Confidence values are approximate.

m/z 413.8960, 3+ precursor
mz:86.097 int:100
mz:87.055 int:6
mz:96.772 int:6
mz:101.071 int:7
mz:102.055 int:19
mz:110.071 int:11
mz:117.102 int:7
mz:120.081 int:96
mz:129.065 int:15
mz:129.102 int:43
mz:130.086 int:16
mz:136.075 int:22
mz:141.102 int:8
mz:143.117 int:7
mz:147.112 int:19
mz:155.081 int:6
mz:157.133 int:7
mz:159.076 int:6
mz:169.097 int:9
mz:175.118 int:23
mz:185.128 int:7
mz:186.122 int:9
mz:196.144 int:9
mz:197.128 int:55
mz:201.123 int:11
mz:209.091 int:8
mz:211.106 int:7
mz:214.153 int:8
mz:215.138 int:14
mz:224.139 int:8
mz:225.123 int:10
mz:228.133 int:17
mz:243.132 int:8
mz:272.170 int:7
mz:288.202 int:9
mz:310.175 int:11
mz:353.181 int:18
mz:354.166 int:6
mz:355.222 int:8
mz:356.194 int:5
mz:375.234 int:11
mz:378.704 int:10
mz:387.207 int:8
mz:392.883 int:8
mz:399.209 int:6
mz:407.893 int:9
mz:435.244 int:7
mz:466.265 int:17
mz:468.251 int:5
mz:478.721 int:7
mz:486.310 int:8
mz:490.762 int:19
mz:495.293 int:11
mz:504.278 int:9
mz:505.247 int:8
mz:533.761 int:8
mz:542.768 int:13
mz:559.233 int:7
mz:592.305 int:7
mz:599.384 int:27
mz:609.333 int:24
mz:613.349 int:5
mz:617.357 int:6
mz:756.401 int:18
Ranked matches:
  QIELFNK(cam)YK | 90%
Modifications: carbamidomethylation on K7; Chemical formula: C58H90N14O16; Calculated monoisotopic mass: 1238.6659 Da; Mass error: +0.2 ppm; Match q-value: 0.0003
Interpreted peaks:
  86.097 L/I immonium
  87.055 N immonium
  101.071 a1
  102.055 E immonium
  120.081 F immonium
  129.102 y1-H2O
  130.086 y1-NH3
  136.075 Y immonium
  147.112 y1
  214.153 a2
  215.138 int(IE-CO)
  224.139 b2-H2O
  225.123 b2-NH3
  243.132 int(IE)
  310.175 y2
  353.181 b3-H2O
  354.166 b3-NH3
  378.704 y5++
  407.893 p-H2O+++
  435.244 y6++
  466.265 b4-H2O
  490.762 y7-H2O++
  495.293 y3
  592.305 y4-NH3
  609.333 y4
  756.401 y5

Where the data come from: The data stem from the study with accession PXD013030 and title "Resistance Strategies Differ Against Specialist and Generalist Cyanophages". The study examines how naturally resistant marine Synechococcus cyanobacteria resist infection by specialist and generalist cyanophages, and whether resistance acts outside the cell (blocking entry) or inside it (arrest during infection). Proteomics was run on cyanobacterial cultures infected with cyanophages, plus an uninfected culture. Experimental condition: organism: Synechococcus; treatment: cyanophage infection. Digestion was done with trypsin. Instrument used: Q Exactive. Fragmentation used: HCD.